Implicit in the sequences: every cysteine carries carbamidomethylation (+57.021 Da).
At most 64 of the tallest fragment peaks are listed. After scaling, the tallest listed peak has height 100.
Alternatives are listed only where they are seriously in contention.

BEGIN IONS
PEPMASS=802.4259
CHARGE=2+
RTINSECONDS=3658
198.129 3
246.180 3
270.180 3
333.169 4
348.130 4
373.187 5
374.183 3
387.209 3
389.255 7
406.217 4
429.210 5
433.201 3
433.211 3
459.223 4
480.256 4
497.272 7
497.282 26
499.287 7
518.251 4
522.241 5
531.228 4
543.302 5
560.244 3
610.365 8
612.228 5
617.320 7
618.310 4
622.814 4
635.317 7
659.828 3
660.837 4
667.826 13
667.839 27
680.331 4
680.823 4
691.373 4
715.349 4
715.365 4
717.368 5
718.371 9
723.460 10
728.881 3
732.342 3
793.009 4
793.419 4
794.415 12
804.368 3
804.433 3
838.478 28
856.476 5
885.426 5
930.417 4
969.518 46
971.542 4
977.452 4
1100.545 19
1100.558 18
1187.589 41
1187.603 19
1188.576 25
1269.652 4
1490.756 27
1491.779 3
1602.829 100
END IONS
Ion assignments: 246.180 (y2); 497.282 (y4); 610.365 (y5); 723.460 (y6); 838.478 (y7); 969.518 (y8); 1100.558 (y9); 1187.589 (y10); 667.839 (y11 2+); 717.368 (y12 2+); 1490.756 (y13); 270.180 (b3); 635.317 (b6); 622.814 (b11 2+); 480.256 (y4-NH3); 617.320 (b6-H2O); 793.419 (precursor-H2O 2+)
Best match: IGVFSMMDLLHNVK
Confidence: almost certain
PTMs: none
Calculated monoisotopic mass: 1602.8262 Da
Observed mass: 1602.837 Da
Order taken from the database: V13-K14

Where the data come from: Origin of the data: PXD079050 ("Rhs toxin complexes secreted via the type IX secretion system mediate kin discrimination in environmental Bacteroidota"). In terms of species, the sample is from Chryseobacterium nematophagum. Recorded for this sample: material: culture supernatant (secreted proteins); time: overnight culture; extract: TCA precipitation. Enzyme used for proteolysis: trypsin. These spectra were measured on timsTOF HT.